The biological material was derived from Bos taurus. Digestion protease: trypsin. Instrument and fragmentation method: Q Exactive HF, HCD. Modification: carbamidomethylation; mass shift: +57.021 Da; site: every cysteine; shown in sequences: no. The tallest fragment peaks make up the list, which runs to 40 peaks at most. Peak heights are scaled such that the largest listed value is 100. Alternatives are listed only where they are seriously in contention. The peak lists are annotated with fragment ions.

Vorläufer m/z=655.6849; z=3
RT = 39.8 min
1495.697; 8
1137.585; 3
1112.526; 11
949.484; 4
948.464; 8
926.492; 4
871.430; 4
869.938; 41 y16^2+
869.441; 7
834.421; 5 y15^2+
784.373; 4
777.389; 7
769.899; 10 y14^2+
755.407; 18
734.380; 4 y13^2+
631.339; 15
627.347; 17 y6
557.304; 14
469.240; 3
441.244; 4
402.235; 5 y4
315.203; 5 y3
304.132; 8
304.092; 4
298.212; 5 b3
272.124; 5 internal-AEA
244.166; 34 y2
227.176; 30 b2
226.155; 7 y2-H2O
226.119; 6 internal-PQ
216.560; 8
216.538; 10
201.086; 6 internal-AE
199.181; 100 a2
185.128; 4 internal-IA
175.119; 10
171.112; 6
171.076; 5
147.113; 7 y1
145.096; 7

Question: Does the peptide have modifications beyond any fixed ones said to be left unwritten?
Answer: No modifications to list.

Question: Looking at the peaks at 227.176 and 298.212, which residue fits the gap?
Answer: That is a gap of 71.036, so it matches alanine (A) (residue mass 71.037).

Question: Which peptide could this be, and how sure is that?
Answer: IIAEALRQAENEPQSAPK - 0.99

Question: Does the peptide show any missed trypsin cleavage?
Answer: 1: after R7.

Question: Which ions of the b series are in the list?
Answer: b2 and b3.

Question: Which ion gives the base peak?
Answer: m/z 199.181 is due to a2, that is, the first 2 residues (II), charge 1+, minus CO.